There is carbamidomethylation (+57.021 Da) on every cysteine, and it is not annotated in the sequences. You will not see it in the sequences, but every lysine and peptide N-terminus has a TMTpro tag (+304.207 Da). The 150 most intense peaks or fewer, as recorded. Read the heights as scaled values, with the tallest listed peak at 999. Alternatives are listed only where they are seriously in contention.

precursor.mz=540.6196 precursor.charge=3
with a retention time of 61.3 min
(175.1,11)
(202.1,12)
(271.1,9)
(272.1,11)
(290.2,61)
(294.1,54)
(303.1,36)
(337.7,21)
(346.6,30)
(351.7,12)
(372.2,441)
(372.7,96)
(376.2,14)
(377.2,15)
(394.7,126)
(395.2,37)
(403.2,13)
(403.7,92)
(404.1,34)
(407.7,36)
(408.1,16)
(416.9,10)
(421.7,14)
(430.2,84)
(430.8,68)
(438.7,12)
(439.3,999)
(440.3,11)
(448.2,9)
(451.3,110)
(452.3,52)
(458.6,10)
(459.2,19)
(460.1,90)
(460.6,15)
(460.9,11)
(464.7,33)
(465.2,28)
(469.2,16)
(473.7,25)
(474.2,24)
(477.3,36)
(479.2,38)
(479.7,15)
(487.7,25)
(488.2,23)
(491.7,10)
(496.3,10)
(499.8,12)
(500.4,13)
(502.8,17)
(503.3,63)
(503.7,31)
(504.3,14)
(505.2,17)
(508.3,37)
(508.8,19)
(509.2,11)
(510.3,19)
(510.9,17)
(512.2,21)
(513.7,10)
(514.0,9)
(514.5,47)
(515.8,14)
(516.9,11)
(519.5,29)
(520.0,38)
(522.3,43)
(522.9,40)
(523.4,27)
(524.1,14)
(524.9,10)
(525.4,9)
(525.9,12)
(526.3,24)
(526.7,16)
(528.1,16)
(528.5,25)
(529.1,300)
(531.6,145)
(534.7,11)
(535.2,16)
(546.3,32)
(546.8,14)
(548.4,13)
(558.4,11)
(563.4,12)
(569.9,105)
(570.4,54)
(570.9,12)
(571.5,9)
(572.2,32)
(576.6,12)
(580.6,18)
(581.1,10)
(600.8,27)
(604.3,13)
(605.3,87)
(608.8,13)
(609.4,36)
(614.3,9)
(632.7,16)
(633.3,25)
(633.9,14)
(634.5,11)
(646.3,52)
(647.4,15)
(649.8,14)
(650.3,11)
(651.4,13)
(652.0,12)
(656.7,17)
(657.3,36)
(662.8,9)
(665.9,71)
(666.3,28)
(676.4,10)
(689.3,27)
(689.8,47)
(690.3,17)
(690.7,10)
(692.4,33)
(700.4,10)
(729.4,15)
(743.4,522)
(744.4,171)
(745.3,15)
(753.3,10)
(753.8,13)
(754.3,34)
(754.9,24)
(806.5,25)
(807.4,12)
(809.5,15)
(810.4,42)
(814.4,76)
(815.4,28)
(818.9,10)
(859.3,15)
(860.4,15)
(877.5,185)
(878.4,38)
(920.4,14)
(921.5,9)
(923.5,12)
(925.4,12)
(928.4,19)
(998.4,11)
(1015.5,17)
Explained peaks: 290.2 [y2] | 460.1 [y4] | 646.3 [y5] | 743.4 [y6] | 372.2 [y6^2] | 814.4 [y7] | 407.7 [y7^2] | 464.7 [y8^2] | 508.3 [y9^2] | 477.3 [b2] | 605.3 [b3] | 692.4 [b4] | 806.5 [b5] | 403.7 [b5^2] | 877.5 [b6] | 439.3 [b6^2] | 487.7 [b7^2] | 609.4 [b9^2] | 665.9 [b10^2] | 430.2 [b6-18^2] | 647.4 [y5 13C] | 744.4 [y6 13C] | 807.4 [b5 13C] | 815.4 [y7 13C] | 878.4 [b6 13C]
Assignment: ATQSNAPWGLDR
Confidence: 0.99
PTMs: only the fixed ones; Elemental formula: C64[13C]7H111N19[15N]2O22; Monoisotopic mass: 1618.8388 Da; Error: -1.1 ppm; Matched intensity: 50%; Source protein: Alkaline serine exoprotease A (KY5_1576, A0A291Q560); Location: 125-136; Taxon: Streptomyces formicae; Neutral mass: 1618.837 Da; Residues the ladder does not order: A1-T2, D11-R12

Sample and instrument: The material is from Streptomyces formicae. The protein sample was treated with trypsin for digestion. The instrument in this experiment was Orbitrap Eclipse; ions were fragmented by CID. Fragment m/z values are accurate only to about 0.5.